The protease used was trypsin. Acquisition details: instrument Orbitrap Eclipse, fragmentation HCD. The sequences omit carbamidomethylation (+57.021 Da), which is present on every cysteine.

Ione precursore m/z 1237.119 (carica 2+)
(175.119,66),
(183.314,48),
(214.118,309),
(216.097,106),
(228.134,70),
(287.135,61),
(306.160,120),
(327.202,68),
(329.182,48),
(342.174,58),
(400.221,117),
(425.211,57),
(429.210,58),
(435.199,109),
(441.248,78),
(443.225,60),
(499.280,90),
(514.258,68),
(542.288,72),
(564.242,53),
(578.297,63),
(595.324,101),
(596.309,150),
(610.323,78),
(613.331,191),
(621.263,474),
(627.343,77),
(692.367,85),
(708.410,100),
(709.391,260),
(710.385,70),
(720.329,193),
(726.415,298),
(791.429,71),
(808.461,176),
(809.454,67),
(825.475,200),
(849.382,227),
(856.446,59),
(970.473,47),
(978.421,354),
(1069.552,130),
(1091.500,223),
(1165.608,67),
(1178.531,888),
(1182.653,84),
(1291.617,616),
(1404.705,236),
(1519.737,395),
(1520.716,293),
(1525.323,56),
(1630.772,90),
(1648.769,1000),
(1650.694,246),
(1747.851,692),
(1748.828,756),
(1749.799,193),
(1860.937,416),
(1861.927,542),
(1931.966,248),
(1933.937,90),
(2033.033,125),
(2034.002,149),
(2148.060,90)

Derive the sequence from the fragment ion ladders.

The neutral mass calculated from the precursor m/z 1237.119 and charge 2+ is 2472.223 Da.

For the y series, read from the C-terminus and start from water plus a proton (19.018):
y1 175.119: +156.101 = R
y2 306.160: +131.041 = M
y3 435.199: +129.039 = E
y4 564.242: +129.043 = E
y5 621.263: +57.021 = G
y6 720.329: +99.066 = V
y7 849.382: +129.053 = E
y8 978.421: +129.039 = E
y9 1091.500: +113.079 = L/I
y10 1178.531: +87.031 = S
y11 1291.617: +113.086 = L/I
y12 1404.705: +113.088 = L/I
y13 1519.737: +115.032 = D
y14 1648.769: +129.032 = E
y15 1747.851: +99.082 = V
y16 1860.937: +113.086 = L/I
y17 1931.966: +71.029 = A
y18 2033.033: +101.067 = T
From: last y ion; to: whole peptide (MH+); difference: 440.20 = a stretch of undetermined residues

b series from the N-terminal end, starting value H+ (1.007):
b2 214.118: +213.111 = a gap consistent with G + R, or N + V
b3 327.202: +113.084 = L/I
b4 441.248: +114.046 = N
b5 542.288: +101.040 = T
b6 613.331: +71.043 = A
b7 726.415: +113.084 = L/I
b8 825.475: +99.060 = V
b10 1069.552: +244.077 = a gap consistent with D + E, or M(+15.99) + P
b11 1182.653: +113.101 = L/I

Combined: <gap 213.111>LNTALVEDLLSLEEVGEEMR. These steps give only the mass of each gap. Each L may be isoleucine.

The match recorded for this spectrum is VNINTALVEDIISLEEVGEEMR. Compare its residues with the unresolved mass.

The gap of 213.111 is VN, calculated 213.111.
The peptide's calculated mass is 2472.242 Da.

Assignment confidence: 0.99
Fragment assignments:
| m/z | ion |
|---|---|
| 175.119 | y1 |
| 214.118 | b2 |
| 216.097 | int(NT) |
| 228.134 | int(NI) |
| 287.135 | int(NTA) |
| 306.160 | y2 |
| 327.202 | b3 |
| 329.182 | int(INT) |
| 342.174 | int(NIN) |
| 400.221 | int(INTA) |
| 435.199 | y3 |
| 441.248 | b4 |
| 443.225 | int(NINT) |
| 542.288 | b5 |
| 564.242 | y4 |
| 595.324 | b6-H2O |
| 596.309 | b6-NH3 |
| 613.331 | b6 |
| 621.263 | y5 |
| 708.410 | b7-H2O |
| 709.391 | b7-NH3 |
| 720.329 | y6 |
| 726.415 | b7 |
| 808.461 | b8-NH3 |
| 825.475 | b8 |
| 849.382 | y7 |
| 978.421 | y8 |
| 1069.552 | b10 |
| 1091.500 | y9 |
| 1165.608 | b11-NH3 |
| 1178.531 | y10 |
| 1182.653 | b11 |
| 1291.617 | y11 |
| 1404.705 | y12 |
| 1519.737 | y13 |
| 1630.772 | y14-H2O |
| 1648.769 | y14 |
| 1747.851 | y15 |
| 1860.937 | y16 |
| 1861.927 | y16 iso1 |
| 1931.966 | y17 |
| 2033.033 | y18 |